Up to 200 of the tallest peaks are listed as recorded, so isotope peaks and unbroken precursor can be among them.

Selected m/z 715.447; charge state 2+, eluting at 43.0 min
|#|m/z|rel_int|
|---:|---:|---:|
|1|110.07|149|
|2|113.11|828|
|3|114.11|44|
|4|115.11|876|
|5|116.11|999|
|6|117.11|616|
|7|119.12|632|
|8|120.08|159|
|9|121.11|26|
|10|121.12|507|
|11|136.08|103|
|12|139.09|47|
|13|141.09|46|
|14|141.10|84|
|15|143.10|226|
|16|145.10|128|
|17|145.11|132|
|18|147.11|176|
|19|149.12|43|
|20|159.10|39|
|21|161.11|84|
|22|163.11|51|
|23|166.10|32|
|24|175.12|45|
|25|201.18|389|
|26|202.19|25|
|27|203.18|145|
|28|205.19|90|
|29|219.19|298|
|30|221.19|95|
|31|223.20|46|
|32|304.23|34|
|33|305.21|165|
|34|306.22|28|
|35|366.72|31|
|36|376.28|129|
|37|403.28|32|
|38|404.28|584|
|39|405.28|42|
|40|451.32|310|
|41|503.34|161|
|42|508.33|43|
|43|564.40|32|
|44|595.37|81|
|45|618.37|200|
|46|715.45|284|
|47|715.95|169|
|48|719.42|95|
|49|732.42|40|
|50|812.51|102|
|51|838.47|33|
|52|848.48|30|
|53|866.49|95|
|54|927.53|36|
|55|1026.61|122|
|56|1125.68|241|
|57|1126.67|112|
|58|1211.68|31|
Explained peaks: 116.11 = tag reporter | 115.11 = tag reporter | 113.11 = tag reporter | 119.12 = tag reporter | 117.11 = tag reporter | 404.28 = b1 | 121.12 = tag reporter | 451.32 = y1 | 618.37 = b3 | 305.21 = whole tag | 503.34 = b2 | 376.28 = a1 | 1026.61 = y6 | 812.51 = y4 | 866.49 = b5 | 719.42 = b4 | 114.11 = tag reporter | 405.28 = b1 isotope | 927.53 = y5 | 564.40 = y2 | 848.48 = b5-H2O | 306.22 = whole tag isotope | 121.11 = tag reporter
Proposed peptide: [+304.2054]-VVDTFLK[+304.2054]
Est. probability: 99%
Lower-ranked matches: none
PTMs: an iTRAQ 8-plex tag on the N-terminus and an iTRAQ 8-plex tag on K7 | Molecular formula: C53[13C]14H112N14[15N]2O17 | Calculated mass: 1428.8802 Da | Cleavages seen: 6 of 6 | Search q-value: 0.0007

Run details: Proteolytic enzyme: trypsin. The peptides were measured on Q Exactive.